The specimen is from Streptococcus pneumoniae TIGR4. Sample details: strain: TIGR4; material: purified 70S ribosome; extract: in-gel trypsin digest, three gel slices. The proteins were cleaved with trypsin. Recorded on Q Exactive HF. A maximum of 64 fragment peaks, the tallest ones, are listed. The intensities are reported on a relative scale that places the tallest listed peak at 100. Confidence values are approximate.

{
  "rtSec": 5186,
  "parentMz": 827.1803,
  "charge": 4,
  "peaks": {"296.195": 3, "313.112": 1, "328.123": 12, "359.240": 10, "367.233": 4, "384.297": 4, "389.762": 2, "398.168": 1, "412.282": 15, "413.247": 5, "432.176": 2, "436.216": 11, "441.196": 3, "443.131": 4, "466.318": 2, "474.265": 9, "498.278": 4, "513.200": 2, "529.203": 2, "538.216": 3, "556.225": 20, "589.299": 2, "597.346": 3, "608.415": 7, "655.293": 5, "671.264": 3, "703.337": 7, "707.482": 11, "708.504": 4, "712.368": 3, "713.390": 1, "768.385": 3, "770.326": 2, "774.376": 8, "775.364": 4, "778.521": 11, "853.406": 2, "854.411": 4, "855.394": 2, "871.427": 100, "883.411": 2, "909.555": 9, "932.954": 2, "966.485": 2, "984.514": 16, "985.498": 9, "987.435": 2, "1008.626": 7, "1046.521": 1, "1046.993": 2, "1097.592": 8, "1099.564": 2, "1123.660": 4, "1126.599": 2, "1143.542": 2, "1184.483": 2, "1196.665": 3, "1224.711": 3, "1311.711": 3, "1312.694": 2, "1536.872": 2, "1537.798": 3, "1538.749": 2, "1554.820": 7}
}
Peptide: KLGIPVVAMVDTNTDPDDIDVIIPANDDAIR - 99%
Mods: none | Molecular formula: C143H237N37O50S | Monoisotopic mass: 3304.6861 Da | Share of listed intensity explained: 74% | Bond coverage: 17 of 30 | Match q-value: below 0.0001
Interpreted peaks:
ion	m/z
y3	359.240
y4	474.265
y5	589.299
y6	703.337
y7	774.376
y8	871.427
y8(2+)	436.216
y9	984.514
y10	1097.592
y11	1196.665
b6	608.415
b7	707.482
b8	778.521
b8(2+)	389.762
b9	909.555
b10	1008.626
b11	1123.660
b12	1224.711
b15	1554.820
y8-H2O	853.406
y8-NH3	854.411
b6-NH3(2+)	296.195
b15-NH3	1537.798
b18-NH3(2+)	932.954
b20-H2O(2+)	1046.521
internal GIPV	367.233
internal PAND	398.168
internal DTNT	432.176
internal PDDI	441.196
internal PVVAM	498.278
internal PDDID	556.225
internal PVVAMV	597.346
internal PDDIDV	655.293